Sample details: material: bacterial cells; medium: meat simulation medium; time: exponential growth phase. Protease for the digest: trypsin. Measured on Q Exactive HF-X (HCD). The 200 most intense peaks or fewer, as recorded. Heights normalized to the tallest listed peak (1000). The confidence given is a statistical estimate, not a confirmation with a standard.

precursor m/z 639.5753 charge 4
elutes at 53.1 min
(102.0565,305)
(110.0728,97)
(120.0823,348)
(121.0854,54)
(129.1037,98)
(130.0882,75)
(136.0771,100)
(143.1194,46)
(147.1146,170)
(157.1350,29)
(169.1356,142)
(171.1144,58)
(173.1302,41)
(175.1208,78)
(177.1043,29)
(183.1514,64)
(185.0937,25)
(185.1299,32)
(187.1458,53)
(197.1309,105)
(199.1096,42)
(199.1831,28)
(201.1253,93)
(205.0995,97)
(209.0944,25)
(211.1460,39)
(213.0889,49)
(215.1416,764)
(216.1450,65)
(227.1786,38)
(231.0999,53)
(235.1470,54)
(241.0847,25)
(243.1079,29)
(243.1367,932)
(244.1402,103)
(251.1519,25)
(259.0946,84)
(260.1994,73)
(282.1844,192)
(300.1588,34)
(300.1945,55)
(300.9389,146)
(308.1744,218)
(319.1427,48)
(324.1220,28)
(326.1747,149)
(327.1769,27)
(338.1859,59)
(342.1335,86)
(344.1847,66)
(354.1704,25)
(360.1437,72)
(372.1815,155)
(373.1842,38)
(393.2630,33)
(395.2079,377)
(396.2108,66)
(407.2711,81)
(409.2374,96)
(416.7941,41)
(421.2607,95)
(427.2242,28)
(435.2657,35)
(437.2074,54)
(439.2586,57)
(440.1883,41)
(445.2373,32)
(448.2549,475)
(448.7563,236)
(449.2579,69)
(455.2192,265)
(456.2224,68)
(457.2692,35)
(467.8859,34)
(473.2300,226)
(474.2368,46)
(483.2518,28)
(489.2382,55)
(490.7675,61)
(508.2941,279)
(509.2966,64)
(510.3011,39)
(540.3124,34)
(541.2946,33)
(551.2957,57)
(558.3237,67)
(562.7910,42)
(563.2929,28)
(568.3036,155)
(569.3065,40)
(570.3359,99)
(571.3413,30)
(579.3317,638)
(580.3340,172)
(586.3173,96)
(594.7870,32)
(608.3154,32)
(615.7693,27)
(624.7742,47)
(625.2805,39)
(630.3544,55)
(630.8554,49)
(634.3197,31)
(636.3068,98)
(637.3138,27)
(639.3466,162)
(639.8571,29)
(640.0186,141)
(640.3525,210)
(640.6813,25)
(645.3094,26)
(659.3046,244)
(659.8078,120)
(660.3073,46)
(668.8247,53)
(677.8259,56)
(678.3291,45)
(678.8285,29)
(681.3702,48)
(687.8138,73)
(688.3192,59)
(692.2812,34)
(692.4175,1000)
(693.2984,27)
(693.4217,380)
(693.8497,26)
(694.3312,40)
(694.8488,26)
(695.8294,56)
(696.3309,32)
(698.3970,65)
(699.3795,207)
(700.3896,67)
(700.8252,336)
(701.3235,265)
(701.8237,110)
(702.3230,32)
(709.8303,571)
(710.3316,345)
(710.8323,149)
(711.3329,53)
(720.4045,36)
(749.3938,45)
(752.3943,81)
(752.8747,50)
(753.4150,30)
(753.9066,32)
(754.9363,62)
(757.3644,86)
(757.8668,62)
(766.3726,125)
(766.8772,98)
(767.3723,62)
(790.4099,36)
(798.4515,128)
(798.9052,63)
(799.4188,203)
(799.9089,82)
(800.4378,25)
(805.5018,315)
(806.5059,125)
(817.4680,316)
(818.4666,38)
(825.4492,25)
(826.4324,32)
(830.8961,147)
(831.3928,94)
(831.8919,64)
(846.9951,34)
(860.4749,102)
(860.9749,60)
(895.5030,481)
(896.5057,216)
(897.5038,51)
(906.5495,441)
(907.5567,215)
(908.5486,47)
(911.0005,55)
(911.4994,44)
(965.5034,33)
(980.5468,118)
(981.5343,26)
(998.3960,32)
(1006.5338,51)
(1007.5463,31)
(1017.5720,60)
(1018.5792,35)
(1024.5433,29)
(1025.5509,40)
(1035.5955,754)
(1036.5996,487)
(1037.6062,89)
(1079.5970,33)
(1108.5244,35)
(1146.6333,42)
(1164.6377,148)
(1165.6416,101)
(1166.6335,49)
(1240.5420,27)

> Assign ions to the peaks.
mz,ion
147.1146,y1 +K
260.1994,y2 +I
407.2711,y3 +F
570.3359,y4 +Y
699.3795,y5 +E
798.4515,y6 +V
895.5030,y7 +P
448.2549,y7++
1024.5433,y8 +E
171.1144,b2 +IG
308.1744,b3 +H
421.2607,b4 +I
594.7870,b10++
659.3046,b11++ +E
709.8303,b12++ +T
766.3726,b13++ +L
830.8961,b14++ +E
129.1037,y1-H2O
130.0882,y1-NH3
681.3702,y5-H2O
1006.5338,y8-H2O
700.8252,b12-H2O++
757.3644,b13-H2O++
143.1194,a2
393.2630,a4
326.1747,EPV internal
342.1335,EET-H2O internal
344.1847,ETL internal
360.1437,EET internal
439.2586,LEPV internal
440.1883,EYF internal
455.2192,EPVE internal
473.2300,EETL internal
489.2382,PVEY internal
636.3068,PVEYF internal
749.3938,PVEYFI internal
102.0565,immonium E
110.0728,immonium H
120.0823,immonium F
136.0771,immonium Y
121.0854,immonium F M+1
327.1769,EPV internal M+1
448.7563,y7++ M+1
449.2579,y7++ M+2
456.2224,EPVE internal M+1
474.2368,EETL internal M+1
571.3413,y4 M+1
637.3138,PVEYF internal M+1
659.8078,b11++ M+1
660.3073,b11++ M+2
701.3235,b12-H2O++ M+1
701.8237,b12-H2O++ M+2
702.3230,b12-H2O++ M+3
710.3316,b12++ M+1
710.8323,b12++ M+2
711.3329,b12++ M+3
757.8668,b13-H2O++ M+1
766.8772,b13++ M+1
767.3723,b13++ M+2
831.3928,b14++ M+1
831.8919,b14++ M+2
896.5057,y7 M+1
897.5038,y7 M+2

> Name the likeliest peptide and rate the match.
#1 IGHIGM[Oxidation]YRDEETLEPVEYFIK, probability 99%

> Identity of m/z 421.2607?
m/z 421.2607 corresponds to b4, i.e. the first 4 residues (IGHI), charge 1+.

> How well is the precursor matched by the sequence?
The calculated m/z is 639.5676, so the error is +12.0 ppm.

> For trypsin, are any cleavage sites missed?
1, namely after R8.

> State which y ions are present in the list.
y1, y2, y3, y4, y5, y6, y7 and y8.